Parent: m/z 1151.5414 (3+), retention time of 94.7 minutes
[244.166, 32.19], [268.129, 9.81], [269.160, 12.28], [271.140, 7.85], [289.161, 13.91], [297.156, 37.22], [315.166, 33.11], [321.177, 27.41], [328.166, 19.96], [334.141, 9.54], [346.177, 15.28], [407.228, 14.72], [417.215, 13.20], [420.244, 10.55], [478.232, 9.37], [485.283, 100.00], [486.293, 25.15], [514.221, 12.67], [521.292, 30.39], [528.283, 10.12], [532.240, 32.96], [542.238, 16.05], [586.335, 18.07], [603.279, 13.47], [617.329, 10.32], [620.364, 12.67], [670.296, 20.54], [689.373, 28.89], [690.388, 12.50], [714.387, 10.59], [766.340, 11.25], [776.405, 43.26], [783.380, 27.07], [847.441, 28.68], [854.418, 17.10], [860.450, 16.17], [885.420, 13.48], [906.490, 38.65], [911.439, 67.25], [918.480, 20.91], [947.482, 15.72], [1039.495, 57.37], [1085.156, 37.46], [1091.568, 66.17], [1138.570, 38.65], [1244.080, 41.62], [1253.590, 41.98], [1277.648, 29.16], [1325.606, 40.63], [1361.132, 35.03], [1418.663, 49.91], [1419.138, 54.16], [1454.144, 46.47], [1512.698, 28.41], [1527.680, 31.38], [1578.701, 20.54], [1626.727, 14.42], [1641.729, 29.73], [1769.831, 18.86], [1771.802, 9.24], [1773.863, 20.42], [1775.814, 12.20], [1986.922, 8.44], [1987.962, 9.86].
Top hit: ISPTFADAYSNMGNTLKEMQDVQGALQCYTR [99%]
Mods: none
Theoretical neutral mass: 3451.5847 Da
Precursor mass error: +5.1 ppm
Explained intensity: 43%
Precursor neutral mass: 3451.602 Da
What each peak is:
[244.166, 32.19] <n/a>, [268.129, 9.81] <n/a>, [269.160, 12.28] <n/a>, [271.140, 7.85] <n/a>, [289.161, 13.91] <n/a>, [297.156, 37.22] <n/a>, [315.166, 33.11] <n/a>, [321.177, 27.41] <n/a>, [328.166, 19.96] <int PTF-H2O>, [334.141, 9.54] <int FAD>, [346.177, 15.28] <int PTF>, [407.228, 14.72] <n/a>, [417.215, 13.20] <int PTFA>, [420.244, 10.55] <n/a>, [478.232, 9.37] <n/a>, [485.283, 100.00] <n/a>, [486.293, 25.15] <n/a>, [514.221, 12.67] <n/a>, [521.292, 30.39] <n/a>, [528.283, 10.12] <b5-H2O>, [532.240, 32.96] <int PTFAD>, [542.238, 16.05] <y4>, [586.335, 18.07] <n/a>, [603.279, 13.47] <int PTFADA>, [617.329, 10.32] <b6>, [620.364, 12.67] <n/a>, [670.296, 20.54] <y5>, [689.373, 28.89] <n/a>, [690.388, 12.50] <n/a>, [714.387, 10.59] <n/a>, [766.340, 11.25] <n/a>, [776.405, 43.26] <n/a>, [783.380, 27.07] <y6>, [847.441, 28.68] <n/a>, [854.418, 17.10] <y7>, [860.450, 16.17] <n/a>, [885.420, 13.48] <y15(2+)>, [906.490, 38.65] <n/a>, [911.439, 67.25] <y8>, [918.480, 20.91] <n/a>, [947.482, 15.72] <n/a>, [1039.495, 57.37] <y9>, [1085.156, 37.46] <n/a>, [1091.568, 66.17] <n/a>, [1138.570, 38.65] <y10>, [1244.080, 41.62] <y22(2+)>, [1253.590, 41.98] <y11>, [1277.648, 29.16] <n/a>, [1325.606, 40.63] <y23(2+)>, [1361.132, 35.03] <y24(2+)>, [1418.663, 49.91] <n/a>, [1419.138, 54.16] <n/a>, [1454.144, 46.47] <y26(2+)>, [1512.698, 28.41] <y13>, [1527.680, 31.38] <y27(2+)>, [1578.701, 20.54] <n/a>, [1626.727, 14.42] <y29(2+)>, [1641.729, 29.73] <y14>, [1769.831, 18.86] <y15>, [1771.802, 9.24] <n/a>, [1773.863, 20.42] <n/a>, [1775.814, 12.20] <n/a>, [1986.922, 8.44] <n/a>, [1987.962, 9.86] <n/a>.

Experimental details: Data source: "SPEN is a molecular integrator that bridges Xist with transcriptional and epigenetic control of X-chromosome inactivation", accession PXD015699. The sample is from Mus musculus. Recorded for this sample: material: nuclear extract; extract: GFP-trap immunoprecipitate. The protease used was trypsin. Note that the data were acquired on Q Exactive HF-X with HCD fragmentation.